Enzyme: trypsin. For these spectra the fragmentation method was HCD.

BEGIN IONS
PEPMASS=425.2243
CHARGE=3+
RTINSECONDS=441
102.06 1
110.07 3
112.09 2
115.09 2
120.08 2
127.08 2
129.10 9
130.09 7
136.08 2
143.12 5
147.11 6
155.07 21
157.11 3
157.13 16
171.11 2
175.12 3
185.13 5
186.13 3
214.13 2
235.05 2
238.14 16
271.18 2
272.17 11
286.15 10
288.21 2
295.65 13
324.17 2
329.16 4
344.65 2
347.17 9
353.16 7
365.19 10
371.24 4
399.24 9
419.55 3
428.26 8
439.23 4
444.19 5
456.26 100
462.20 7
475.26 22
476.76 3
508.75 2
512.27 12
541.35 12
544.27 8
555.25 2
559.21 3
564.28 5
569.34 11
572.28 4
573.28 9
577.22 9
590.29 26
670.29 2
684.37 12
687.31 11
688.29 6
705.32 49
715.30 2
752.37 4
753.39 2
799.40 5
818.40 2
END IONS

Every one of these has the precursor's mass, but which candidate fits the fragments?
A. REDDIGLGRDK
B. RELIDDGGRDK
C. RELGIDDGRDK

C, namely RELGIDDGRDK.

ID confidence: 0.99
Fragment ions: y1 +K 147.11; y4 +GRD 475.26; y4^2 238.14; y5 +D 590.29; y5^2 295.65; y6 +D 705.32; y6^2 353.16; y7 +I 818.40; b2 +RE 286.15; b3 +L 399.24; b4 +G 456.26; b5 +I 569.34; b6 +D 684.37; b7 +D 799.40; b10^2 +GRD 564.28; y1-H2O 129.10; y1-NH3 130.09; y5-H2O 572.28; y6-H2O 687.31; y6-NH3 688.29; y6-NH3^2 344.65; b4-NH3 439.23; a3 371.24; a4 428.26; a5 541.35; LG-CO internal 143.12; LG internal 171.11; GR internal 214.13; DGR internal 329.16; DDGR internal 444.19; Imm-E 102.06; Imm-R-NH3 112.09